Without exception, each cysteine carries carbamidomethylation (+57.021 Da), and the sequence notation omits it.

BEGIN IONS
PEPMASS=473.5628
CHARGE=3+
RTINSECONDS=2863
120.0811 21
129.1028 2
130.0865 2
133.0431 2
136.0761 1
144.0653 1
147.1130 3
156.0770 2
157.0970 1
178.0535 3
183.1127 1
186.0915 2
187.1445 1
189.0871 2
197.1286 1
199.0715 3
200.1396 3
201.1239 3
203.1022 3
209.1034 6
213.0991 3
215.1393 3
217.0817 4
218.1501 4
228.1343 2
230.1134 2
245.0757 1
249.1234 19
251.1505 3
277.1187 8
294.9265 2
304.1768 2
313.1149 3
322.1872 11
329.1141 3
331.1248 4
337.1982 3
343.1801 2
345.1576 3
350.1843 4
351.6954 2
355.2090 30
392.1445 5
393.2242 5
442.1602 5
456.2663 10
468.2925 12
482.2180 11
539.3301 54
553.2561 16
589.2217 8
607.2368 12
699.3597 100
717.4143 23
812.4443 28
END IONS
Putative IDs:
1) FEDTNLCAIHAK: very high
PTMs: only the fixed ones | Molecular formula: C61H95N17O20S | Calculated mass: 1417.6660 Da | Stretches of unproven order: F1-E2, T4-N5
Annotated peaks: F immonium 120.0811, y1-H2O 129.1028, y1-NH3 130.0865, C(cam) immonium 133.0431, y1 147.1130, int DT-CO 189.0871, int DT-H2O 199.0715, y2-H2O 200.1396, y2-NH3 201.1239, int HA 209.1034, int DT 217.0817, y2 218.1501, int NL 228.1343, int ED 245.0757, a2 249.1234, int IH 251.1505, b2 277.1187, int DTN-H2O 313.1149, int AIH 322.1872, int DTN 331.1248, y3-H2O 337.1982, int LCA 345.1576, y6²⁺ 350.1843, y3 355.2090, b3 392.1445, int AIHA 393.2242, y4 468.2925, int CAIH 482.2180, y5 539.3301, b5-H2O 589.2217, b5 607.2368, y6 699.3597, y7 812.4443

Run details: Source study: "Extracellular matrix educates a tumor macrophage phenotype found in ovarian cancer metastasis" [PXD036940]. The origin of the sample is Homo sapiens. Decellularized tissue sections; ECM enriched, solubilized in 8 M urea, reduced, alkylated, Lys-C and trypsin digested; label-free nanoUPLC-MS/MS (Orbitrap), Mascot search. Recorded for this sample: clinical group: ovarian cancer metastasis; extract: ECM enrichment, urea solubilization, trypsin digest. Proteins were subjected to digestion with trypsin. The instrument in this experiment was Q Exactive.